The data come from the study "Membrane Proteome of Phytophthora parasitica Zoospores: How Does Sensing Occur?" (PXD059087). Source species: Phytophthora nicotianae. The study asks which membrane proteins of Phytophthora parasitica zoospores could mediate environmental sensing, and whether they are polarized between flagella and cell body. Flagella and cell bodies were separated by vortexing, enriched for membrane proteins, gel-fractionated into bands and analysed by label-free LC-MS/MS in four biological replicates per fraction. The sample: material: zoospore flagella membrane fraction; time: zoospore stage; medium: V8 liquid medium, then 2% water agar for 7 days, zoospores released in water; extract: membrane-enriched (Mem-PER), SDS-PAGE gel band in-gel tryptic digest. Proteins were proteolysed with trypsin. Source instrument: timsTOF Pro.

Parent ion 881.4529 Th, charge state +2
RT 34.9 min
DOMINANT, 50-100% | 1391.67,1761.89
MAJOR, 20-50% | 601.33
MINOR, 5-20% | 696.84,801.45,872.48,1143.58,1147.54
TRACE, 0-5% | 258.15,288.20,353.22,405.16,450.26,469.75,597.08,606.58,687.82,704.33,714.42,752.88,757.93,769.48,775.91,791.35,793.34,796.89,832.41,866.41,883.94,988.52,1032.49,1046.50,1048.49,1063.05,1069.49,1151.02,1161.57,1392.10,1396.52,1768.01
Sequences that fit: {"VASLPFC[+57.0215]DASLPLDTR": 0.90}
Theoretical neutral mass: 1760.8767 Da
Assignments: b3 (258.15) | b4-H2O (353.22) | int(PFC[+57.0215]) (405.16) | b5-H2O (450.26) | y5 (601.33) | y12-NH3 2+ (687.82) | y6 (714.42) | y13 2+ (752.88) | y7 (801.45) | y8 (872.48) | b10 (1048.49) | y10 (1147.54) | b11 (1161.57) | y12 (1391.67) | p (1761.89)